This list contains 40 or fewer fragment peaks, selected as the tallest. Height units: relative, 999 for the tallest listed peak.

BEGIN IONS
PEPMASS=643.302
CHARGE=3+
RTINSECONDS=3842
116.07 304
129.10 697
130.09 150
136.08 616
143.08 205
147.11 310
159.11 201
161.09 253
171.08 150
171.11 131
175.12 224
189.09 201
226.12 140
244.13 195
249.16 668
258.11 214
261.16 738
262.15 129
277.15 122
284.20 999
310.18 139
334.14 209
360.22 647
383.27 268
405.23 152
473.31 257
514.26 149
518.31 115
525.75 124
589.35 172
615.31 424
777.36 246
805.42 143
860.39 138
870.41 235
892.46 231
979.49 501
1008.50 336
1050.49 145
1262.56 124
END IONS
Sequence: STSVDDTDKSSSEAIMVR
Conf.: almost certain
Modifications: none | Chemical formula: C76H130N22O34S | Cleavages seen: 9 of 17 | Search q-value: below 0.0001 | Precursor neutral mass: 1926.884 Da | Stretches of unproven order: S1-T2, S3-V4, D5-K9, S12-E13, M16-V17
Assigned peaks: 175.12 [y1 +R] | 405.23 [y3 +MV] | 518.31 [y4 +I] | 589.35 [y5 +A] | 805.42 [y7 +SE] | 892.46 [y8 +S] | 979.49 [y9 +S] | 777.36 [y14²⁺] | 870.41 [y16²⁺ +SV] | 189.09 [b2 +ST] | 171.08 [b2-H2O] | 258.11 [b3-H2O] | 161.09 [a2]

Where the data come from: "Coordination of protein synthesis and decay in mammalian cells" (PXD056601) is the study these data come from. Taxonomy: Mus musculus. The peptides come from proteins digested with trypsin. Instrument = Orbitrap Exploris 480; fragmentation = HCD.